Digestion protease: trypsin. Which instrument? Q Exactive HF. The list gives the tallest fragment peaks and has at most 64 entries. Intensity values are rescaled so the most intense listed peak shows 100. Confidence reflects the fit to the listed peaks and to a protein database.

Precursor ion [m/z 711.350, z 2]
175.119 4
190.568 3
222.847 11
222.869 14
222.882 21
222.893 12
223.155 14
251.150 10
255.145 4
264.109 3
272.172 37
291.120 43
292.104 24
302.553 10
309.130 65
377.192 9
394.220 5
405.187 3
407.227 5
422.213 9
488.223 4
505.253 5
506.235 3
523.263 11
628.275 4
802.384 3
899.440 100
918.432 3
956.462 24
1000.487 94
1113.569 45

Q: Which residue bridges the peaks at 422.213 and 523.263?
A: They sit 101.050 apart, and that matches threonine (T) (residue mass 101.048).

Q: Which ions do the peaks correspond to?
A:
* 175.119 = y1
* 223.155 = HI-CO internal
* 251.150 = HI internal
* 255.145 = y2-NH3
* 272.172 = y2
* 291.120 = b3-H2O
* 292.104 = b3-NH3
* 309.130 = b3
* 394.220 = a4
* 405.187 = b4-NH3
* 422.213 = b4
* 505.253 = b5-H2O
* 506.235 = b5-NH3
* 523.263 = b5
* 628.275 = PC[Carbamidomethyl]IQE internal
* 802.384 = y6
* 899.440 = y7
* 1000.487 = y8
* 1113.569 = y9

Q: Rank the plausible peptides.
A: GNHITPC[Carbamidomethyl]IQEPR (99%)

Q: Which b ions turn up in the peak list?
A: b3, b4 and b5.

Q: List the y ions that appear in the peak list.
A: y1, y2, y6, y7, y8 and y9.